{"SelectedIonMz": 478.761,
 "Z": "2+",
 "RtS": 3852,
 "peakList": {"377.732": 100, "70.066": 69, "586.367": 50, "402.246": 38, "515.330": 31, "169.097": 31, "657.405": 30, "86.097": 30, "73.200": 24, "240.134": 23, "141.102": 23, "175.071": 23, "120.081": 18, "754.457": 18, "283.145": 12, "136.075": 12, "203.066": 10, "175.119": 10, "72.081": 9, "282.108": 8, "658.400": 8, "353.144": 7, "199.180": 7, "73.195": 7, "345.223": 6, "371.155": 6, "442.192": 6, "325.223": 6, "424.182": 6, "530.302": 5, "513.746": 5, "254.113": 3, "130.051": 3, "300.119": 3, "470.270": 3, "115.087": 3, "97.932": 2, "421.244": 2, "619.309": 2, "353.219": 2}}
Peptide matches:
- DSPAALGGLR: almost certain
Calculated monoisotopic mass: 955.5087 Da
Matched intensity: 80%
Cleavages seen: 8 of 9
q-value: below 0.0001
Precursor neutral mass: 955.507 Da
Matched peaks:
70.066: P immonium
86.097: L/I immonium
141.102: internal PA-CO
169.097: internal PA
175.071: a2
175.119: y1
203.066: b2
240.134: internal PAA
282.108: b3-H2O
300.119: b3
345.223: y3
353.144: b4-H2O
353.219: internal PAAL
371.155: b4
377.732: y8^2
402.246: y4
421.244: y9^2
424.182: b5-H2O
442.192: b5
515.330: y5
586.367: y6
657.405: y7
754.457: y8

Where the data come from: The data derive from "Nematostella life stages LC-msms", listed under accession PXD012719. Sample organism: Nematostella vectensis. Enzymatic digestion was performed using trypsin. For these measurements the instrument was Q Exactive and fragmentation was done by HCD.